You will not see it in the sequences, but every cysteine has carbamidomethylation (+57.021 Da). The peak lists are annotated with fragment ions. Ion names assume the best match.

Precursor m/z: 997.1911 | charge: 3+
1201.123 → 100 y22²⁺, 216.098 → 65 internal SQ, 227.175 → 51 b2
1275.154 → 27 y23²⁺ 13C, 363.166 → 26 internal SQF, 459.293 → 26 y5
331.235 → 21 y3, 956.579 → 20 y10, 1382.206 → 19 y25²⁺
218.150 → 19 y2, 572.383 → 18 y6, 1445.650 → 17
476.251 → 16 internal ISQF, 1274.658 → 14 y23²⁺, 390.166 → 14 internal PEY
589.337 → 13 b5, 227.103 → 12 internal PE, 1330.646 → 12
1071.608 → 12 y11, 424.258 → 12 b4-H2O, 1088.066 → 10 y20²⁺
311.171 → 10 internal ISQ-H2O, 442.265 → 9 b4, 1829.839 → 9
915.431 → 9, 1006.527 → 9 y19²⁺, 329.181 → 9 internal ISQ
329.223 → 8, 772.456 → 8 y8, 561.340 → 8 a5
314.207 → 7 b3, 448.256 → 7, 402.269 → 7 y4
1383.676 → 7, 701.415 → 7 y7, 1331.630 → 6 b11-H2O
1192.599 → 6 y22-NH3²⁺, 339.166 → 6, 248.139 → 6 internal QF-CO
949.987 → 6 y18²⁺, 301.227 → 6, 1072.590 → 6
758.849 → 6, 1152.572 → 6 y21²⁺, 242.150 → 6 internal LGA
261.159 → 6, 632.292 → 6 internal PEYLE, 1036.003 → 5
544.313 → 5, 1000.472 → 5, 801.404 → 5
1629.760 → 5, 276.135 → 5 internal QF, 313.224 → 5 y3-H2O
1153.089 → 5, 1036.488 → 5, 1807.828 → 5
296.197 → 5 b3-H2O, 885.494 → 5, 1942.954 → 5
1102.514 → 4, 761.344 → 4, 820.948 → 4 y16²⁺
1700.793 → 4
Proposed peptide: IISQFPEYLEEGQRIDDALAELGALAK
Confidence in the match: 99%
Chemical formula: C134H213N33O44; Calculated monoisotopic mass: 2988.5444 Da; Mass error: +2.4 ppm; Explained intensity: 79%; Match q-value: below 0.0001; Measured neutral mass: 2988.551 Da

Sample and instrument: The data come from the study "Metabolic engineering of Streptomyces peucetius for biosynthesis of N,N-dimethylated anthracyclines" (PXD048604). The sample was prepared from Streptomyces peucetius subsp. caesius. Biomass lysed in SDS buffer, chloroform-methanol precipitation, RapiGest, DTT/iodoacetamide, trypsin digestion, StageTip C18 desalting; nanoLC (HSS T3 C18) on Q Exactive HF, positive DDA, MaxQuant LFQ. Digested with trypsin. Data were collected with HCD fragmentation on Q Exactive HF.